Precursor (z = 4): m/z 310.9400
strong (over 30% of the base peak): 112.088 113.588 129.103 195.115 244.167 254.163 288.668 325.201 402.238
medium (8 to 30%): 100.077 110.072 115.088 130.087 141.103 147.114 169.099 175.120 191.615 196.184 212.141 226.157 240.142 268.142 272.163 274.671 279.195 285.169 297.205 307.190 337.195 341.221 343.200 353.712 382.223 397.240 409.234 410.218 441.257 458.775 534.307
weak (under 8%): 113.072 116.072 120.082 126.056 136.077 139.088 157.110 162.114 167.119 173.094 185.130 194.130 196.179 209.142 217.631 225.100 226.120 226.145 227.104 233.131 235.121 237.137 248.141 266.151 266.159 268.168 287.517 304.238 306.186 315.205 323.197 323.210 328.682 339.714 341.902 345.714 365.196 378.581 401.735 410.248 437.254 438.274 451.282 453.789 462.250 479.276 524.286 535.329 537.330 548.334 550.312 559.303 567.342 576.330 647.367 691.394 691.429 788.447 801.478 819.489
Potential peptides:
- RPAPQRPPPPK, probability 99%
Elemental formula: C56H93N19O13
Calculated mass: 1239.7200 Da
Mass error: +8.7 ppm
Explained intensity: 47%
Bond coverage: 9 of 10
Protein: Protein Shroom2 (SHROOM2, Q13796)
Organism: Homo sapiens
Order not shown by the fragments: R1-P2
Peak labels: 254.163 -> b2, 325.201 -> b3, 129.103 -> y1-H2O, 244.167 -> y2, 112.088 -> imm. R-NH3, 402.238 -> b7²⁺, 353.712 -> b6²⁺, 341.221 -> y3, 382.223 -> internal-PQR, 458.775 -> y8²⁺, 226.157 -> y2-H2O, 147.114 -> y1, 297.205 -> a3, 534.307 -> y10-NH3²⁺, 307.190 -> b3-H2O, 130.087 -> y1-NH3, 306.186 -> y8³⁺, 237.137 -> b2-NH3, 401.735 -> y7-NH3²⁺, 410.248 -> y7²⁺, 438.274 -> y4, 819.489 -> y7, 691.429 -> y6, 535.329 -> y5, 576.330 -> internal-PQRPP, 479.276 -> internal-PQRP, 266.151 -> internal-PAP, 323.210 -> y3-H2O, 268.168 -> y5²⁺, 647.367 -> internal-PAPQRP, 550.312 -> b5

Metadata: Sampled organism(s): Homo sapiens. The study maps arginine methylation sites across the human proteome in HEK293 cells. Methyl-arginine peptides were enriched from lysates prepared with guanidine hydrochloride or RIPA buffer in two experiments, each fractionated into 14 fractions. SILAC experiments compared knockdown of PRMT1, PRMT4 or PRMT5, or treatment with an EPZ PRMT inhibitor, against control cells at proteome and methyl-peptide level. The sample: strain: HEK293; material: cells; fraction: 04. Digestion: trypsin. These are HCD spectra.